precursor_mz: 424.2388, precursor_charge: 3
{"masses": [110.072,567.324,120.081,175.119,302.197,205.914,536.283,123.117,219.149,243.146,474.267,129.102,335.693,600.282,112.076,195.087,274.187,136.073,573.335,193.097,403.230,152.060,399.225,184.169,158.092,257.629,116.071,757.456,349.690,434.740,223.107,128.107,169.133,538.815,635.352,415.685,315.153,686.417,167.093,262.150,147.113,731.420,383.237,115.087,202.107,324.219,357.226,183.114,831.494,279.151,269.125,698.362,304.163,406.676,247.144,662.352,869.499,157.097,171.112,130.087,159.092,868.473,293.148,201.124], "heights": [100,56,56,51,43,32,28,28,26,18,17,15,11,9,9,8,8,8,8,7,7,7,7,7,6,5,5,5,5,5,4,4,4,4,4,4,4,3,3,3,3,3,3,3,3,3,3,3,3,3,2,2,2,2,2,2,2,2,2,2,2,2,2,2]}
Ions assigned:
mz,ion
175.119,y1
304.163,y2
403.230,y3
474.267,y4
573.335,y5
686.417,y6
757.456,y7
538.815,y9++
567.324,y10++
195.087,b2
257.629,b4++
293.148,b5++
349.690,b6++
399.225,b7++
868.473,b8
434.740,b8++
158.092,y1-NH3
167.093,a2
171.112,int(VA)
110.072,Imm-H
136.073,Imm-Y
Peptide candidates:
* HGYRALVAVER [99%]
PTMs: none | Chemical formula: C56H91N19O15 | Calculated monoisotopic mass: 1269.6942 Da | Bond coverage: 9 of 10 | Protein match: DNA-directed RNA polymerase subunit beta (PF1564, Q8U0M3) | Position in protein: 196-206 | Precursor neutral mass: 1269.695 Da

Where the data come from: The sample was sourced from Pyrococcus furiosus. Sample details: material: His-tag affinity eluate from cell lysate; genotype: His-tagged rpoD (RNA polymerase subunit D); treatment: pulldown bait: His-tagged RNA polymerase; time: 12 hours growth; medium: half-strength SME with yeast extract, peptone, pyruvate; setting: 95 °C, anaerobic. Proteins were subjected to digestion with trypsin. MS/MS acquired on Q Exactive HF.